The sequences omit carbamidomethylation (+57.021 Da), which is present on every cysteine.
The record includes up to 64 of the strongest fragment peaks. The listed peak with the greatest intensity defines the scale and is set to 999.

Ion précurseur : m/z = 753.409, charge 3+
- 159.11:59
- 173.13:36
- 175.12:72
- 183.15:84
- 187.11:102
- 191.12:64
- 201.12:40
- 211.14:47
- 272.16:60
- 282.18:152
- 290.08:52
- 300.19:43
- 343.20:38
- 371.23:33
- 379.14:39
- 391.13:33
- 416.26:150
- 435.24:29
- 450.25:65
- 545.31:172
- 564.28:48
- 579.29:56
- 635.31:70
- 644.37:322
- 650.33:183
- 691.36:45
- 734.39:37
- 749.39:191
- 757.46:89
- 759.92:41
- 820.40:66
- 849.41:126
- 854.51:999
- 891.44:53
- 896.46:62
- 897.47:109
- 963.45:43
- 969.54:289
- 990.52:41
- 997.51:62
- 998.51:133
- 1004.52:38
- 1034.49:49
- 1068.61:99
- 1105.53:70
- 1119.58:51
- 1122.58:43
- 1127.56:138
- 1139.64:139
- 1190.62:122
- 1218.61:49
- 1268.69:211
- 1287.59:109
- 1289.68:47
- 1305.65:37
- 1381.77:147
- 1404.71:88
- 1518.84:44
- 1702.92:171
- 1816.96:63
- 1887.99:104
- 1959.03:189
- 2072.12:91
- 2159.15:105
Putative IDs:
- VSLAANPSHLEAVDPIVEGIAR - 99%
Modifications: none
Theoretical neutral mass: 2257.2066 Da
Share of listed intensity explained: 70%
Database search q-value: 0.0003
Species: Streptomyces rimosus
Matched peaks:
| m/z | ion |
|---|---|
| 159.11 | a2 |
| 173.13 | internal-SL-CO |
| 175.12 | y1 |
| 183.15 | internal-PI-CO |
| 187.11 | b2 |
| 201.12 | internal-SL |
| 211.14 | internal-PI |
| 272.16 | internal-SLA |
| 282.18 | b3-H2O |
| 300.19 | b3 |
| 343.20 | internal-SLAA |
| 371.23 | b4 |
| 416.26 | y4 |
| 435.24 | internal-PSHL |
| 545.31 | y5 |
| 564.28 | internal-PSHLE |
| 635.31 | internal-PSHLEA |
| 644.37 | y6 |
| 757.46 | y7 |
| 759.92 | y14(2+) |
| 854.51 | y8 |
| 969.54 | y9 |
| 1068.61 | y10 |
| 1119.58 | b11 |
| 1139.64 | y11 |
| 1190.62 | b12 |
| 1268.69 | y12 |
| 1289.68 | b13 |
| 1381.77 | y13 |
| 1404.71 | b14 |
| 1518.84 | y14 |
| 1702.92 | y16 |
| 1816.96 | y17 |
| 1887.99 | y18 |
| 1959.03 | y19 |
| 2072.12 | y20 |
| 2159.15 | y21 |

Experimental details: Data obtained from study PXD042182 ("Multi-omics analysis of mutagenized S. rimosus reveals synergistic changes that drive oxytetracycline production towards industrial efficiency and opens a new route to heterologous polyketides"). Source organism: Streptomyces rimosus subsp. rimosus. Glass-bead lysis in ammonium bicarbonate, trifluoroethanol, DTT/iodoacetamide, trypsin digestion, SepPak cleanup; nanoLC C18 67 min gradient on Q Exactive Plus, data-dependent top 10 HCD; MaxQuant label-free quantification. Sample conditions: material: cells. Proteolytic enzyme: trypsin. The software merged each recognised isotope cluster into one peak at charge 1.